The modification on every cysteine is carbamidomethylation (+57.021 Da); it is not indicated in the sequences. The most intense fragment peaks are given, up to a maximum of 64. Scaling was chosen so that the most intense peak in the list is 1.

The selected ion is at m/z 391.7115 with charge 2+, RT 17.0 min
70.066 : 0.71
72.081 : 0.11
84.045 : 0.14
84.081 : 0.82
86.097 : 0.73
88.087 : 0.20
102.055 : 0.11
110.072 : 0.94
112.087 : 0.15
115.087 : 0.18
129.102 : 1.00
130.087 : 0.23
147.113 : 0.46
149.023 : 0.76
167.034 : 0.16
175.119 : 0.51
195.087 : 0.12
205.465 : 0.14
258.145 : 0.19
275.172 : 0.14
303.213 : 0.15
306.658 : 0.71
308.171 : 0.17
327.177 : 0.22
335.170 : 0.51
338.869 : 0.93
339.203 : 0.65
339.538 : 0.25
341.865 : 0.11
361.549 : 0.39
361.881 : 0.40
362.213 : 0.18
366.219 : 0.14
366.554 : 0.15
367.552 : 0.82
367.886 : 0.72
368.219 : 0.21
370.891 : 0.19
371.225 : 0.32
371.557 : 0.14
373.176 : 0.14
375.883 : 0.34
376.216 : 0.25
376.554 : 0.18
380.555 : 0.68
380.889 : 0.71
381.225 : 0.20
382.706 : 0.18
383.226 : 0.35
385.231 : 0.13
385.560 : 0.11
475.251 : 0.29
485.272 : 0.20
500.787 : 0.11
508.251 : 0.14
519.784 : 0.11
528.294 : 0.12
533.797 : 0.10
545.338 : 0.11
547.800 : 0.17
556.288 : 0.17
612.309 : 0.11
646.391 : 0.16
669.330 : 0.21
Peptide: LGHAEQK (prob. 0.99)
Chemical formula: C33H55N11O11
Calculated monoisotopic mass: 781.4083 Da
Matched intensity: 35%
Cleavages seen: 5 of 6
Organism: Homo sapiens
Precursor neutral mass: 781.408 Da
Peak assignments: 129.102 is y1-H2O; 110.072 is H immonium; 84.081 is K-NH3 immonium; 86.097 is L/I immonium; 306.658 is y5²⁺; 335.170 is y6²⁺; 147.113 is y1; 475.251 is y4; 130.087 is y1-NH3; 669.330 is y6; 258.145 is y2-NH3; 382.706 is prec-H2O²⁺; 308.171 is b3; 275.172 is y2; 508.251 is b5; 84.045 is E-H2O immonium; 612.309 is y5; 102.055 is E immonium

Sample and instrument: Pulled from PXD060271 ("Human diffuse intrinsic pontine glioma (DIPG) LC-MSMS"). The sample is from Homo sapiens. The digest was prepared with trypsin. Instrument: Q Exactive HF (fragmentation by HCD).